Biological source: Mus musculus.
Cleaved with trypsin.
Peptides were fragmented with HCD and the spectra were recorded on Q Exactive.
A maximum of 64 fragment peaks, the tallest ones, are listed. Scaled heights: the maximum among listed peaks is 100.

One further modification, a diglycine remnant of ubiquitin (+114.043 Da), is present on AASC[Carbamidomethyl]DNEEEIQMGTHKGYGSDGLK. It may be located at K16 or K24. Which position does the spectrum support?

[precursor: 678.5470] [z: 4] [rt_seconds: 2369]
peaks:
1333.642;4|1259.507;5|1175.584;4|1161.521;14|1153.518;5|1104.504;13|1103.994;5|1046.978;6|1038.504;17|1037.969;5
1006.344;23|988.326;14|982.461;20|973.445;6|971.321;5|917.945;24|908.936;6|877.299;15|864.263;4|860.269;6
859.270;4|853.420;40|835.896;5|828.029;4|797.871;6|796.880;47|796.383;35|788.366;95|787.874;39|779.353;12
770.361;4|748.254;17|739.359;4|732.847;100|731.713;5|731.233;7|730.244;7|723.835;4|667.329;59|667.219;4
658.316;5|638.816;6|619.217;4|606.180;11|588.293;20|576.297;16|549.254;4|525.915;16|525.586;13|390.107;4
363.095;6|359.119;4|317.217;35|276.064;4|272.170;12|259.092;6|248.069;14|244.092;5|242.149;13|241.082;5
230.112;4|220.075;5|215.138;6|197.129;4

Evidence: y3 at 317.217, y6 at 576.297 and y8 at 796.383. Fits K16. Does not fit K24. The location is K16: AASC[Carbamidomethyl]DNEEEIQMGTHK[GG]GYGSDGLK.

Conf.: 0.99
Identified fragments: internal-SC[Carbamidomethyl]-CO = 220.075; b3 = 230.112; internal-EE-H2O = 241.082; internal-IQ = 242.149; internal-NE = 244.092; internal-SC[Carbamidomethyl] = 248.069; internal-EE = 259.092; internal-C[Carbamidomethyl]D = 276.064; y3 = 317.217; internal-DNE = 359.119; internal-SC[Carbamidomethyl]D = 363.095; internal-C[Carbamidomethyl]DN = 390.107; y6 = 576.297; y10 2+ = 588.293; b6 = 619.217; y11 2+ = 638.816; y12-H2O 2+ = 658.316; y12 2+ = 667.329; y13-H2O 2+ = 723.835; b7-H2O = 730.244; b7-NH3 = 731.233; y13 2+ = 732.847; y7 = 739.359; b7 = 748.254; y8-NH3 = 779.353; y14-H2O 2+ = 787.874; y14-NH3 2+ = 788.366; y8 = 796.383; y14 2+ = 796.880; y21 3+ = 828.029; y15 2+ = 853.420; b8-NH3 = 860.269; b8 = 877.299; y16-H2O 2+ = 908.936; y16 2+ = 917.945; y17-H2O 2+ = 973.445; y17 2+ = 982.461; b9-H2O = 988.326; b9 = 1006.344; y18-H2O 2+ = 1037.969; y9 = 1038.504; y18 2+ = 1046.978; y19 2+ = 1103.994; y20 2+ = 1161.521; y10 = 1175.584; y12 = 1333.642